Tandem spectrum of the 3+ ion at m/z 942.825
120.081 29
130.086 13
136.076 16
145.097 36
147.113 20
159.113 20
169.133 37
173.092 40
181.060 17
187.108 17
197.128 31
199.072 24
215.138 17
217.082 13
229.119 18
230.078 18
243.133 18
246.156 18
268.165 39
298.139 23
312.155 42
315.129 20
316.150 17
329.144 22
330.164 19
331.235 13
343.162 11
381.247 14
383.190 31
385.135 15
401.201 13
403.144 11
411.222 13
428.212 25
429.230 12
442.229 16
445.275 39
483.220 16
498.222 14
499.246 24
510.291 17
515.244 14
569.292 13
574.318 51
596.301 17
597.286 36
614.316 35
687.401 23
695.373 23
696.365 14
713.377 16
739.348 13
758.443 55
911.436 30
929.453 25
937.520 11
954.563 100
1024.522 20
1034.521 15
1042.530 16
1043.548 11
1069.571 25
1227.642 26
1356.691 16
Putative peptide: TAIDNVVDTLIESVEGTDPVAIENAIK
Conf.: 99%
PTMs: none; Formula: C122H204N30O46; Calculated mass: 2825.4546 Da; Matched intensity: 86%; Protein match: Chaperone protein HscA (hscA, B4EZU4)
Marked peaks: 130.086 y1-NH3 | 145.097 a2 | 147.113 y1 | 159.113 internal-SV-CO | 169.133 internal-PV-CO | 173.092 b2 | 187.108 internal-SV | 197.128 internal-PV | 199.072 internal-DT-H2O | 215.138 internal-TL | 217.082 internal-DT | 229.119 internal-ID | 230.078 internal-DN | 243.133 internal-IE | 268.165 b3-H2O | 298.139 internal-VDT-H2O | 312.155 internal-DPV | 315.129 internal-ENA | 316.150 internal-VDT | 329.144 internal-DNV | 330.164 internal-DTL | 331.235 y3 | 343.162 internal-IDN | 381.247 internal-PVAI | 383.190 b4-H2O | 401.201 b4 | 403.144 internal-EGTD | 428.212 internal-DNVV | 429.230 internal-VDTL | 442.229 internal-IDNV | 445.275 y4 | 498.222 b5-NH3 | 510.291 internal-PVAIE | 515.244 b5 | 574.318 y5 | 596.301 b6-H2O | 597.286 b6-NH3 | 614.316 b6 | 687.401 y6 | 695.373 b7-H2O | 696.365 b7-NH3 | 713.377 b7 | 758.443 y7 | 911.436 b9-H2O | 929.453 b9 | 937.520 y9-NH3 | 954.563 y9 | 1024.522 b10-H2O | 1042.530 b10 | 1069.571 y10 | 1227.642 y12 | 1356.691 y13

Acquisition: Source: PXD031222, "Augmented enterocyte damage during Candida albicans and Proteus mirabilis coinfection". Organisms in this study: Candida albicans and Proteus mirabilis HI4320. Sample details: strain: HI4320; medium: KBM cell culture medium; treatment: none (unconditioned medium); time: 5 h. Proteins were cut into peptides with trypsin. Acquired on Q Exactive HF.